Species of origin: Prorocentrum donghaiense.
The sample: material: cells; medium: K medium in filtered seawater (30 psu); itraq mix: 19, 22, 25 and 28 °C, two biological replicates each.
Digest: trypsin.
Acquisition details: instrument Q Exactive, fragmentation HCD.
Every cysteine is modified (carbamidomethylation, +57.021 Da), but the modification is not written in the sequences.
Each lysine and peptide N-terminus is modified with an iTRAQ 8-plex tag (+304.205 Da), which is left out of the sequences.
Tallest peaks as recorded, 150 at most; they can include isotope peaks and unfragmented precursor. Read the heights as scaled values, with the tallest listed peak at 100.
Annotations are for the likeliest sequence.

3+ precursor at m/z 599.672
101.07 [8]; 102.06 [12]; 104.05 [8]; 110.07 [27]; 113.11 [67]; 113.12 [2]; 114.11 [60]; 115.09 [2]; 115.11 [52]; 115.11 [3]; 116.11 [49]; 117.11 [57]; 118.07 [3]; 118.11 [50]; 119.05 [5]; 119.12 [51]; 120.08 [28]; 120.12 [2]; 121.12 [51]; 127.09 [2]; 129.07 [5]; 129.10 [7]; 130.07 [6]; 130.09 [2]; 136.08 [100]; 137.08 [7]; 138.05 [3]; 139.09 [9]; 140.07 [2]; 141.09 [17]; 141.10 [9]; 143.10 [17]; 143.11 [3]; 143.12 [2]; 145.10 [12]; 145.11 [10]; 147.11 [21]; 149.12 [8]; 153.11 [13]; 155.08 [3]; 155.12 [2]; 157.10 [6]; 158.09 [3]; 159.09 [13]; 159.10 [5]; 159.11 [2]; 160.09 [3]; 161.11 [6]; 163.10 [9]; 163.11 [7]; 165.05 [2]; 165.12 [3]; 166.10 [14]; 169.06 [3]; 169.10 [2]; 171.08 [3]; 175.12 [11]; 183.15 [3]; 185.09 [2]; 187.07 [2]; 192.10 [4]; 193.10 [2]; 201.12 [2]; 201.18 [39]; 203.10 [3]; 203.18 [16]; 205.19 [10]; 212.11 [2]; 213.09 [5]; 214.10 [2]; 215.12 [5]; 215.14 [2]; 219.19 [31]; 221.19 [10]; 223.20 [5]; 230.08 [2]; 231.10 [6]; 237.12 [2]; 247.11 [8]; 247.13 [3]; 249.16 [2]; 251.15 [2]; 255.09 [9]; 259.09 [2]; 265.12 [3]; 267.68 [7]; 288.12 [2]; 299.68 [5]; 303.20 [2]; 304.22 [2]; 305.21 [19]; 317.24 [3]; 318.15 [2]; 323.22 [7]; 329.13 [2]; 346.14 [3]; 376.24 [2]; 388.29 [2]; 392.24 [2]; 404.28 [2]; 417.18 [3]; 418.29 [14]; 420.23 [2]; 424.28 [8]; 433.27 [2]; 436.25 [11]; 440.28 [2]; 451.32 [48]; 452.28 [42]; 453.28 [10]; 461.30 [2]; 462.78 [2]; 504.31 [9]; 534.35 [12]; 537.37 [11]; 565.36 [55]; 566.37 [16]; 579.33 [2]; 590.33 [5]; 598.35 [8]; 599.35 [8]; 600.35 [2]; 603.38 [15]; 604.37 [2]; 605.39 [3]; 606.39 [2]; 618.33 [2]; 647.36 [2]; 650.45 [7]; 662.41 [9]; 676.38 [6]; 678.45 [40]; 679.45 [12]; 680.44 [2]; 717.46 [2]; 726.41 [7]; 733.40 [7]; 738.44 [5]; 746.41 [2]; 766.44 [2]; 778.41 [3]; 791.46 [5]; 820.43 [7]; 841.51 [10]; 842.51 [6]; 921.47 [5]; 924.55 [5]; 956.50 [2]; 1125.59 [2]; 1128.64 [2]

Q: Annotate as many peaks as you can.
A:
102.06  imm E
104.05  imm M
113.11  reporter ion
113.12  reporter ion
114.11  reporter ion
115.11  reporter ion
115.11  reporter ion
116.11  reporter ion
117.11  reporter ion
118.11  reporter ion
119.12  reporter ion
120.12  reporter ion
121.12  reporter ion
136.08  imm Y
137.08  imm Y M+1
267.68  y2-CH4SO²⁺
288.12  TEG internal
299.68  y2²⁺
305.21  tag ion
424.28  a1
451.32  y1
452.28  b1
453.28  b1 M+1
534.35  y2-CH4SO
537.37  a2
565.36  b2
566.37  b2 M+1
605.39  y3-CH4SO
650.45  a3
662.41  y4-CH4SO
678.45  b3
679.45  b3 M+1
726.41  y4
791.46  y5-CH4SO
841.51  b4
924.55  b5-H2O
956.50  y6

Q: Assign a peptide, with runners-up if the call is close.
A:
- FLIYTEGAM[Oxidation]K: high

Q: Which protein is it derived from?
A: Large ribosomal subunit protein uL4 C-terminal domain-containing protein (PCOR1329_LOCUS70599, A0ABN9WXH7, Prorocentrum cordatum), residues 250 to 259 (other genes whose proteins hold it: 1).

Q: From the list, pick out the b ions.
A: b1, b2, b3 and b4.